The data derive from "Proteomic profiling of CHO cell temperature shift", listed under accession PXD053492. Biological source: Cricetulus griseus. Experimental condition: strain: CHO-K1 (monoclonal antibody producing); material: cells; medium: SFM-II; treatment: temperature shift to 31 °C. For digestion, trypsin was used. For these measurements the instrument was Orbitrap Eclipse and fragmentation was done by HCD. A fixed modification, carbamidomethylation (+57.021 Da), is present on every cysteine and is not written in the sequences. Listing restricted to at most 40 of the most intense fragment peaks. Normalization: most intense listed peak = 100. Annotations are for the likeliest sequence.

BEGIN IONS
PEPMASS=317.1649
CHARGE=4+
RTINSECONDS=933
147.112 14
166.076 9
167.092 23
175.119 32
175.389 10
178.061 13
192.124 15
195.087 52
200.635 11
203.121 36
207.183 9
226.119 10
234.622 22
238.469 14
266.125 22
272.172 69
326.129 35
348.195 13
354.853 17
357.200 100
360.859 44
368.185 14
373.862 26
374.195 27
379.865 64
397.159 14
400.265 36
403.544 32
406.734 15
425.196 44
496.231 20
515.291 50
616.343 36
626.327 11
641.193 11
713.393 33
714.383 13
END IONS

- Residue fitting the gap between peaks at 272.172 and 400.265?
  The gap is 128.093, which matches lysine (K), residue mass 128.095.

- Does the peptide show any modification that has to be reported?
  Negative.

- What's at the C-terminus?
  It is arginine (R).

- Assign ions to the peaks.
  175.12 y(1) +R
272.17 y(2) +P
400.27 y(3) +K
200.64 y(3)++
515.29 y(4) +D
616.34 y(5) +T
713.39 y(6) +P
357.20 y(6)++
238.47 y(6)+++
406.73 y(7)++ +V
360.86 y(9)+++ +HM
379.87 y(10)+++ +G
403.54 y(11)+++ +A
192.12 y(3)-NH3++
348.20 y(6)-H2O++
167.09 int GH-CO
195.09 int GH
266.13 int AGH
326.13 int GHM
425.20 int GHMV

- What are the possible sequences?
  GAGHMVPTDKPR
Posterior probability: 99%

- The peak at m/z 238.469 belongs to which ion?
  The m/z 238.469 peak is y(6)+++, meaning the last 6 residues (PTDKPR), charge 3+.

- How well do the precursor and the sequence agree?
  -3.3 ppm, based on a calculated m/z of 317.1659.

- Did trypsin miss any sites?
  None.

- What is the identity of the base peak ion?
  m/z 357.200 is assigned as y(6)++, that is, the last 6 residues (PTDKPR), charge 2+.